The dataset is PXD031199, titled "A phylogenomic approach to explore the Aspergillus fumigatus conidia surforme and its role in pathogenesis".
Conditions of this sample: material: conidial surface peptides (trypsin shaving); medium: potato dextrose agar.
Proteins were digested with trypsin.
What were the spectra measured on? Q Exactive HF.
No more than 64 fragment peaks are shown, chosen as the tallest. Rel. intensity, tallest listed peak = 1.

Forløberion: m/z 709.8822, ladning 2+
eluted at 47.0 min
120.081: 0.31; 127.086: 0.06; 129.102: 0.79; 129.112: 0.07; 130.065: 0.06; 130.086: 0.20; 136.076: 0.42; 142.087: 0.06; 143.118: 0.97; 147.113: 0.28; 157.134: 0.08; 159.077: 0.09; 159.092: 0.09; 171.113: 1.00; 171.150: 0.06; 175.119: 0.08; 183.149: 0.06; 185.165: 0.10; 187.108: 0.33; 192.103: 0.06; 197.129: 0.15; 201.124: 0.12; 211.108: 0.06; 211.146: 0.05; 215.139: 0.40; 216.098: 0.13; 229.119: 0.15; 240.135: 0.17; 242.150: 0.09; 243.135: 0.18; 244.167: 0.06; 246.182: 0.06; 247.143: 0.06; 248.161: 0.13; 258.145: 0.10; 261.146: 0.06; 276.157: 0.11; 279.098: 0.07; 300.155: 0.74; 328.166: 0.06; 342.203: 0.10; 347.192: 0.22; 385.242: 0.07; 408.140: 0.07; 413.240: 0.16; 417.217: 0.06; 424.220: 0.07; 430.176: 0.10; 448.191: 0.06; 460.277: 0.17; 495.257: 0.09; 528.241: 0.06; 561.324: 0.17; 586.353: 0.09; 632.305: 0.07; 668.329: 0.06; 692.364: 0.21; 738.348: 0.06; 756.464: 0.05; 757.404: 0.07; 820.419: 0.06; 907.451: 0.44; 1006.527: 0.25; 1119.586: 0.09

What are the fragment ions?
| m/z | ion |
|---|---|
| 147.113 | y_1 |
| 276.157 | y_2 |
| 347.192 | y_3 |
| 460.277 | y_4 |
| 561.324 | y_5 |
| 692.364 | y_6 |
| 820.419 | y_7 |
| 907.451 | y_8 |
| 1006.527 | y_9 |
| 171.113 | b_2 |
| 300.155 | b_3 |
| 413.240 | b_4 |
| 129.102 | y_1-18 |
| 130.086 | y_1-17 |
| 258.145 | y_2-18 |
| 495.257 | y_9-17(2+) |
| 143.118 | a_2 |
| 385.242 | a_4 |
| 187.108 | int VS |
| 197.129 | int TL-18 |
| 201.124 | int VE-28 |
| 211.108 | int VE-18 |
| 215.139 | int TL |
| 216.098 | int SQ |
| 229.119 | int VE |
| 243.135 | int EI |
| 342.203 | int VEI |
| 417.217 | int MTLA |

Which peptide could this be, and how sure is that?
#1 AVEIVSQMTLAEK - very high

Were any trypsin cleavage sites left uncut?
Missed sites: 0.

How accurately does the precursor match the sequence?
By calculation the m/z is 709.8816, which means an error of +0.8 ppm.